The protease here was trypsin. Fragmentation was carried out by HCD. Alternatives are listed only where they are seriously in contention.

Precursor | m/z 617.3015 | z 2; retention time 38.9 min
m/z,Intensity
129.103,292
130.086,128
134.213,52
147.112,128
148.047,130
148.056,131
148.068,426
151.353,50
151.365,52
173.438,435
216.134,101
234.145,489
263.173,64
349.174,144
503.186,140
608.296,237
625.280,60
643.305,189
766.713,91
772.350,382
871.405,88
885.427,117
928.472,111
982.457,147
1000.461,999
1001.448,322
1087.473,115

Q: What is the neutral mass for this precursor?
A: Result 1232.588 Da; calc: (m/z − 1.00728) × 2.

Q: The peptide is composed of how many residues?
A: 10 residues.

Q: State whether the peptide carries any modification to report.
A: None to report.

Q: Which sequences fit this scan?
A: EREVEELDSK
Confidence: 0.99
Other possibilities: none in contention

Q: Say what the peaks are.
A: 147.112 [y1 +K]; 234.145 [y2 +S]; 349.174 [y3 +D]; 643.305 [b5]; 772.350 [b6 +E]; 885.427 [b7 +L]; 1000.461 [b8 +D]; 1087.473 [b9 +S]; 129.103 [y1-H2O]; 130.086 [y1-NH3]; 216.134 [y2-H2O]; 982.457 [b8-H2O]; 608.296 [prec-H2O²⁺]

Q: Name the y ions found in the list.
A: y1, y2 and y3.

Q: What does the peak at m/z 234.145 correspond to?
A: The ion y2 accounts for m/z 234.145: the last 2 residues (SK), charge 1+.

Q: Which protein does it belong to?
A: CDK5 regulatory subunit-associated protein 2 (Cdk5rap2, Q8K389), residues 326 to 335.